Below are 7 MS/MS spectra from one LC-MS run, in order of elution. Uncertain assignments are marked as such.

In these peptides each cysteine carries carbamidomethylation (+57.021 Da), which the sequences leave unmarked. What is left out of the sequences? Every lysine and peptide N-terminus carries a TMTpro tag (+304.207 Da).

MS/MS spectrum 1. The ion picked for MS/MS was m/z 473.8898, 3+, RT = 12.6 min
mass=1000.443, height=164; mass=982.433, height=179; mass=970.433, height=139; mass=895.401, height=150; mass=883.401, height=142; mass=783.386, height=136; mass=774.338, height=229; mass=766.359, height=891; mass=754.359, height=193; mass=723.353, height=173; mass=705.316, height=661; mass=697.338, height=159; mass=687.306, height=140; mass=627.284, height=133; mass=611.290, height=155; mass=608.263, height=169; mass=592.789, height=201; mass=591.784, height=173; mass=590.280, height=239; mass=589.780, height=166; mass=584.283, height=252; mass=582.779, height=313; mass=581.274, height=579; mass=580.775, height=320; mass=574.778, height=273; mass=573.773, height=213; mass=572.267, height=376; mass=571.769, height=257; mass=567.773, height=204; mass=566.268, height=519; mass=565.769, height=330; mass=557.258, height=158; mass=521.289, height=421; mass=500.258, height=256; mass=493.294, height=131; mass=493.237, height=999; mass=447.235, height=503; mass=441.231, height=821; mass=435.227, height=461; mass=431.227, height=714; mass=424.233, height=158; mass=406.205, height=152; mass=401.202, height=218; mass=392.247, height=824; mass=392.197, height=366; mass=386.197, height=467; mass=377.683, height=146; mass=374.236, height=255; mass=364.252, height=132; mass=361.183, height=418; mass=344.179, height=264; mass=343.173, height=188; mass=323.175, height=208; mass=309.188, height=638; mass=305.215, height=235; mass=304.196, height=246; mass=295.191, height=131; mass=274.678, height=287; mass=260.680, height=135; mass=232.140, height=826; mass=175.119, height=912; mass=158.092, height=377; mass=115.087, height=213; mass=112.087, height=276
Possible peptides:
* SRS[+79.9663]PDSSGSR, 0.98
Assignments:
- 112.087: imm(R-NH3)
- 158.092: y1-NH3
- 175.119: y1
- 274.678: b2²⁺
- 305.215: whole tag
- 309.188: b3-H3PO4²⁺
- 364.252: a1
- 392.247: b1
- 406.205: y4
- 441.231: parent-H3PO4³⁺
- 493.237: y5
- 608.263: y6
- 687.306: y7-H2O
- 697.338: b3-H2O
- 705.316: y7
- 774.338: y8-H3PO4

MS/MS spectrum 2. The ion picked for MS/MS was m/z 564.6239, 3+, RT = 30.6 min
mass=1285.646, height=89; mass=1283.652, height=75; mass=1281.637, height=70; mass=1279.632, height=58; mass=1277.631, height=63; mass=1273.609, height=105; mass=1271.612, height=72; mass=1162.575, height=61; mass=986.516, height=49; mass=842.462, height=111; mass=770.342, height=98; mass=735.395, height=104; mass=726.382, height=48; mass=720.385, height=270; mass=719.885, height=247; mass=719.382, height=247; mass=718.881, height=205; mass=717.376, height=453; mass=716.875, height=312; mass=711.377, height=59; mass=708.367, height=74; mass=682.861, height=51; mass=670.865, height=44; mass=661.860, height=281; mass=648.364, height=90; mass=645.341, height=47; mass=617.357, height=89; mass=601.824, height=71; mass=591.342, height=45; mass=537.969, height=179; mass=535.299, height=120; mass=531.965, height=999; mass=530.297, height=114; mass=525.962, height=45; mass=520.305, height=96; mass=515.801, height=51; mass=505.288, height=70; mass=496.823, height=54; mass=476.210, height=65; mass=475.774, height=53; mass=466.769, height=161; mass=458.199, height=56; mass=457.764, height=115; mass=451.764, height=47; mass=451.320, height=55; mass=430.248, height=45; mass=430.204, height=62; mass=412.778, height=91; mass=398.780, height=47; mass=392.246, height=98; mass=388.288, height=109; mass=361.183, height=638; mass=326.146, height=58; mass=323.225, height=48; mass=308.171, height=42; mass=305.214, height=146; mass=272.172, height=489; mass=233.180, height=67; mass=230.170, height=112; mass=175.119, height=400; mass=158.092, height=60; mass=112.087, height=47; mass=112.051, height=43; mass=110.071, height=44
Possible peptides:
* SAGAGSPARPPS[+79.9663]PR, 0.99
Assignments:
- 112.087: imm(R-NH3)
- 158.092: y1-NH3
- 175.119: y1
- 272.172: y2
- 305.214: whole tag
- 392.246: b1
- 430.248: y8-H3PO4²⁺
- 520.305: b3
- 530.297: b9²⁺
- 531.965: parent-H3PO4³⁺
- 535.299: y5-H3PO4
- 591.342: b4
- 601.824: y13-H3PO4²⁺
- 648.364: b5
- 661.860: b12-H3PO4²⁺
- 735.395: b6

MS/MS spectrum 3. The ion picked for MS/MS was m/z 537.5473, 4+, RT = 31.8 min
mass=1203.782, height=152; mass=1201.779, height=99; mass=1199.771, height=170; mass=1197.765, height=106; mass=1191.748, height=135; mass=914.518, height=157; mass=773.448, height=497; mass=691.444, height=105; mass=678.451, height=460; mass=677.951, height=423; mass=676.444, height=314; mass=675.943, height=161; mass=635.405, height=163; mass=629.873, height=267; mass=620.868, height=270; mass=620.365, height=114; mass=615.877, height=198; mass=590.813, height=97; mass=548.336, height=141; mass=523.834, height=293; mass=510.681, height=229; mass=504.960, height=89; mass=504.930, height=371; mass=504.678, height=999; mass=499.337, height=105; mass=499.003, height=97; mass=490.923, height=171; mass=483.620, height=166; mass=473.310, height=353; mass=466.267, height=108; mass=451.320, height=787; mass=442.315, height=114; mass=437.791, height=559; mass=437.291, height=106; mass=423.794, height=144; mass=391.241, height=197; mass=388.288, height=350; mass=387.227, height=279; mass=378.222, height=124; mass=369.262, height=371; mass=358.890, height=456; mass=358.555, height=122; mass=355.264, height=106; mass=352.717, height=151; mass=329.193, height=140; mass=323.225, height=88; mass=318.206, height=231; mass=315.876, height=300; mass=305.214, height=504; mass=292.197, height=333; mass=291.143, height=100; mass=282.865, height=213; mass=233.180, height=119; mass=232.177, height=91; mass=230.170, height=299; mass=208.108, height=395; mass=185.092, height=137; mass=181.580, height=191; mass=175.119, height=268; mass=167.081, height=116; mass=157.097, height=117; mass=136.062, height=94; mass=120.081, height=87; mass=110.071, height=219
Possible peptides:
* KHAEPSSS[+79.9663]PSK, 0.90
* KHAEPS[+79.9663]SSPSK, 0.05
The doubt is over which residue is modified.
Assignments for the first candidate:
- 110.071: imm(H)
- 292.197: b2³⁺
- 305.214: whole tag
- 315.876: b3³⁺
- 318.206: y3²⁺
- 352.717: y4-H3PO4²⁺
- 358.890: b4³⁺
- 369.262: b1²⁺
- 391.241: b5³⁺
- 437.791: b2²⁺
- 451.320: y1
- 473.310: b3²⁺
- 504.930: b8³⁺
- 620.868: b6-H2O²⁺
- 629.873: b6²⁺
- 635.405: y3

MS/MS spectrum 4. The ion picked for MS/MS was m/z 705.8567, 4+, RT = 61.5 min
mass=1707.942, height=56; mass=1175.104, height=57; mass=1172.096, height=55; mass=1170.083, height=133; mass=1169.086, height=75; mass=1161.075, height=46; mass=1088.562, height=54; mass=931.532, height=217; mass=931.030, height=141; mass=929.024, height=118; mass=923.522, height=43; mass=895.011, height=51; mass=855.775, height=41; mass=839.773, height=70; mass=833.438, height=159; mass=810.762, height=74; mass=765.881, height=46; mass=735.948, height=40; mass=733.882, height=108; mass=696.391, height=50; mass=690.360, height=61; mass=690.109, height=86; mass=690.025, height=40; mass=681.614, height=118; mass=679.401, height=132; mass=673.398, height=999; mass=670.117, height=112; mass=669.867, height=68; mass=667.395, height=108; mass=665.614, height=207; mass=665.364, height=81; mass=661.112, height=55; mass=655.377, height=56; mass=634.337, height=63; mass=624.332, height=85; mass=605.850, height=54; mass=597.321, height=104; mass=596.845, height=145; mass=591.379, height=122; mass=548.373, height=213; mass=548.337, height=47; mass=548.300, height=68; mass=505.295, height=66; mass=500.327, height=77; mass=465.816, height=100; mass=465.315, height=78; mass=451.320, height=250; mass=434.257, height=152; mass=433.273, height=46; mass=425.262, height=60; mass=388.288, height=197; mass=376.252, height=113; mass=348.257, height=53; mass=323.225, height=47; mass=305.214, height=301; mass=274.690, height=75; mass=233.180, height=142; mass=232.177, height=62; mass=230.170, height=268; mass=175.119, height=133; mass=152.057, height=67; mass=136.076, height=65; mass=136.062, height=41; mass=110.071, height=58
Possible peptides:
* AEEGKS[+79.9663]PFRESSGDGM[+15.9949]K, 0.85
Assignments:
- 305.214: whole tag
- 348.257: a1
- 376.252: b1
- 451.320: y1
- 505.295: b2
- 591.379: y3-CH4SO
- 596.845: b6-H3PO4²⁺
- 634.337: b3
- 655.377: y3
- 733.882: y11-CH4SO²⁺
- 765.881: y11²⁺

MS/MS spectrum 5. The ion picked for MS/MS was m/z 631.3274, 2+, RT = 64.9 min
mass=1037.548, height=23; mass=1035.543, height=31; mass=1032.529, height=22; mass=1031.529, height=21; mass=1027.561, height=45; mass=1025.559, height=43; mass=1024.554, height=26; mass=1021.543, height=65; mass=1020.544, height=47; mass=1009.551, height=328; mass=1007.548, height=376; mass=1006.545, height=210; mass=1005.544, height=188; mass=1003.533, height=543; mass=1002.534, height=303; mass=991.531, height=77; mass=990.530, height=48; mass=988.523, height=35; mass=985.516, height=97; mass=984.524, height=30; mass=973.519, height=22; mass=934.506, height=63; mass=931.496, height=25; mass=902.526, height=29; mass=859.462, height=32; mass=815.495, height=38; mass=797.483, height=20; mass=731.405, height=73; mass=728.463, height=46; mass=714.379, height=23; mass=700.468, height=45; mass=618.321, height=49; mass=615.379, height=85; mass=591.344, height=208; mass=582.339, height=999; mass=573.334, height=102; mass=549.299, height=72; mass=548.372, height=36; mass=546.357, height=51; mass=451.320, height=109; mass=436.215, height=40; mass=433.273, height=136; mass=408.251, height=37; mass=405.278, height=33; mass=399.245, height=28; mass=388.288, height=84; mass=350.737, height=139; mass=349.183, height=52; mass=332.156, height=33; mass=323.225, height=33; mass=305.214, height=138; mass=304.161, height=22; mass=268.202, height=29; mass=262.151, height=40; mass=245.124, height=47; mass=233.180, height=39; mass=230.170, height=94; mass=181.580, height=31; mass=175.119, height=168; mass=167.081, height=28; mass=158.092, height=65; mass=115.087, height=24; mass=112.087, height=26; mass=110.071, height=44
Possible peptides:
* QLS[+79.9663]LSSSR, 0.99
Assignments:
- 112.087: imm(R-NH3)
- 158.092: y1-NH3
- 175.119: y1
- 245.124: y2-NH3
- 262.151: y2
- 305.214: whole tag
- 332.156: y3-NH3
- 349.183: y3
- 405.278: a1
- 433.273: b1
- 436.215: y4
- 546.357: b2
- 549.299: y5
- 582.339: parent-H3PO4²⁺
- 615.379: b3-H3PO4
- 618.321: y6-H3PO4
- 728.463: b4-H3PO4
- 731.405: y7-H3PO4
- 815.495: b5-H3PO4
- 902.526: b6-H3PO4

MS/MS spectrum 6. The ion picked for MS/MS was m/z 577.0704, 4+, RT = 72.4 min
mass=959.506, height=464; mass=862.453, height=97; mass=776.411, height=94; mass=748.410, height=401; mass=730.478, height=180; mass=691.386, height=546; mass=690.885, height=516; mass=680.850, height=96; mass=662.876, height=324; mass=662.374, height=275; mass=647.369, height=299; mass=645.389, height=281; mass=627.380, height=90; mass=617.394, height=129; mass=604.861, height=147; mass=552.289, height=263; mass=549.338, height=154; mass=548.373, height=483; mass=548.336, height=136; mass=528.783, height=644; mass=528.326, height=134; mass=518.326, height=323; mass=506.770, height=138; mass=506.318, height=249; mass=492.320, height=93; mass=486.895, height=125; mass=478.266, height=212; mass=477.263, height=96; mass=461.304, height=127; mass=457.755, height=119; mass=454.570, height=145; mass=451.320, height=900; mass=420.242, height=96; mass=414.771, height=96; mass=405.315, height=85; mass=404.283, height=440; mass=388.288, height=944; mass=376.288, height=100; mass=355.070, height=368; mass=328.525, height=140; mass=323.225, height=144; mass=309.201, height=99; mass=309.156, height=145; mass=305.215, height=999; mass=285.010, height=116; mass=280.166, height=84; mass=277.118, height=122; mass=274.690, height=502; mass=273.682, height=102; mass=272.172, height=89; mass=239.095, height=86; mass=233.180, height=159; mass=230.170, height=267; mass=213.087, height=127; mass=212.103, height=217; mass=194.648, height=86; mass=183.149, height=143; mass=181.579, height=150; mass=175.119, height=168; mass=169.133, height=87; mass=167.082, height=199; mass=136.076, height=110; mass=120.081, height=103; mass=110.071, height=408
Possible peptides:
* VNEEKDGPIS[+79.9663]PK, 0.99
Assignments:
- 274.690: y2²⁺
- 305.215: whole tag
- 309.201: y3-H3PO4²⁺
- 376.288: a1
- 404.283: b1
- 451.320: y1
- 518.326: b2
- 548.373: y2
- 604.861: b5²⁺
- 617.394: y3-H3PO4
- 647.369: b3
- 662.374: b6²⁺
- 662.876: b6²⁺ M+1
- 690.885: b7²⁺
- 691.386: b7²⁺ M+1
- 730.478: y4-H3PO4
- 776.411: b4

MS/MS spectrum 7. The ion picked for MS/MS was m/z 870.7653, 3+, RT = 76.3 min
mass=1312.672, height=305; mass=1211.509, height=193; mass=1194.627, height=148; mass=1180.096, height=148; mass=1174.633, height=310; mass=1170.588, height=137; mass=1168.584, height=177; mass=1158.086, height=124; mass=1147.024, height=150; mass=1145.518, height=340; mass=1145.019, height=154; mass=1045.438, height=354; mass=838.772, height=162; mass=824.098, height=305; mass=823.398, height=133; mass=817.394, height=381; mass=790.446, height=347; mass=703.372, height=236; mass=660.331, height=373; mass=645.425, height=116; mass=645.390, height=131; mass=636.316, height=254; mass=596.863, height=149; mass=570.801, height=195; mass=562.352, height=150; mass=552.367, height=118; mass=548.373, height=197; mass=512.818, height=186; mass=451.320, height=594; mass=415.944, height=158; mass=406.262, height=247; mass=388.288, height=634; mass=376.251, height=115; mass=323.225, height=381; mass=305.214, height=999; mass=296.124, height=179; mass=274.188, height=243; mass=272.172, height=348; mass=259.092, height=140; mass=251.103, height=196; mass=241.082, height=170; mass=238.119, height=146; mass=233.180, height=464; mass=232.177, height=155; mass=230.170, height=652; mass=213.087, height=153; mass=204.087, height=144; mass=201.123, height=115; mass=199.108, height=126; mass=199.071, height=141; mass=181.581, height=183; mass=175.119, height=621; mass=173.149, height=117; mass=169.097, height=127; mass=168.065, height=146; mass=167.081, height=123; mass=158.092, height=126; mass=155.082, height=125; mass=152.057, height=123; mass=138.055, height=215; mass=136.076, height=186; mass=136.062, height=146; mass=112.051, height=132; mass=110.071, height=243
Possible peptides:
* TDDVS[+79.9663]EKTSLADQEEVR, 0.75
* TDDVSEKTS[+79.9663]LADQEEVR, 0.05
The doubt is over which residue is modified.
Assignments for the first candidate:
- 158.092: y1-NH3
- 175.119: y1
- 274.188: y2
- 305.214: whole tag
- 406.262: b1
- 636.316: b3
- 660.331: y5

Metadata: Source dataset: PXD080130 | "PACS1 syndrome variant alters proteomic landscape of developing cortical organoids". organism=Homo sapiens. Conditions of this sample: material: cortical organoids. Enzymatic digestion was performed using trypsin. Acquisition details: instrument Orbitrap Fusion Lumos, fragmentation HCD.